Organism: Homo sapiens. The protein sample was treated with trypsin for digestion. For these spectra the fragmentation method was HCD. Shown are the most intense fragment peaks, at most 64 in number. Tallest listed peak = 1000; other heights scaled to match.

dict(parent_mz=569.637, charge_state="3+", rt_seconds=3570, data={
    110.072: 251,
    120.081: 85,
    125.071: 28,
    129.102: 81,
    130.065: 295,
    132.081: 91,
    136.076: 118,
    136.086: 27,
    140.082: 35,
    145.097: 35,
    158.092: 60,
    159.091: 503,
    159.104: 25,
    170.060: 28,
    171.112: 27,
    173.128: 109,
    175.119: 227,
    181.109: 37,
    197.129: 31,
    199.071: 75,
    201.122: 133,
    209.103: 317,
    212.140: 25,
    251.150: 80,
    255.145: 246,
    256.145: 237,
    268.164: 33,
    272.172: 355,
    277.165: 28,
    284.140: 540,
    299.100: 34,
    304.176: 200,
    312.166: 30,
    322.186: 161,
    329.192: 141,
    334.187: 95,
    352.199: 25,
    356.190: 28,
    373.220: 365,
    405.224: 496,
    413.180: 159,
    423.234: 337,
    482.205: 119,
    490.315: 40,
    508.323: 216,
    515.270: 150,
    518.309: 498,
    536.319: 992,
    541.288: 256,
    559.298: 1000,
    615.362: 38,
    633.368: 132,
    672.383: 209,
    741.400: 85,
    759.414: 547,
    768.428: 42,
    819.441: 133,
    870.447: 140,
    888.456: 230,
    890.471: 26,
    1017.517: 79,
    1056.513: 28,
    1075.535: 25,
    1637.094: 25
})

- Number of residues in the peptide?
  A total of 14 residues.

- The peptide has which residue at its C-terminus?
  Arginine (R).

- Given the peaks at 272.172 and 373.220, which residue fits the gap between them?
  Difference 101.048, in line with threonine (T) (residue mass 101.048).

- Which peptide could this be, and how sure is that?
  HAITLPWESLWTPR (confidence 0.99)

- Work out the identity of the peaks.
  110.072: Imm-H; 158.092: y_1-NH3; 159.091: Imm-W; 173.128: internal-SL-CO; 175.119: y_1; 181.109: a_2; 201.122: internal-SL; 209.103: b_2; 255.145: y_2-NH3; 256.145: internal-PW-CO; 272.172: y_2; 284.140: internal-PW; 304.176: b_3-H2O; 322.186: b_3; 356.190: y_3-NH3; 373.220: y_3; 405.224: b_4-H2O; 413.180: internal-PWE; 423.234: b_4; 508.323: a_5; 518.309: b_5-H2O; 536.319: b_5; 541.288: y_4-H2O; 559.298: y_4; 615.362: b_6-H2O; 633.368: b_6; 672.383: y_5; 741.400: y_6-H2O; 759.414: y_6; 870.447: y_7-H2O; 888.456: y_7; 1017.517: b_9-H2O

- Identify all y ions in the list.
  y1, y2, y3, y4, y5, y6 and y7.

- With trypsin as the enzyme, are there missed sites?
  The peptide contains none.

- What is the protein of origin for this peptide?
  Ligand-gated cation channel ZACN (ZACN, Q401N2), residues 106 to 119.

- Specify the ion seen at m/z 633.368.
  m/z 633.368 = b_6; the first 6 residues (HAITLP), charge 1+.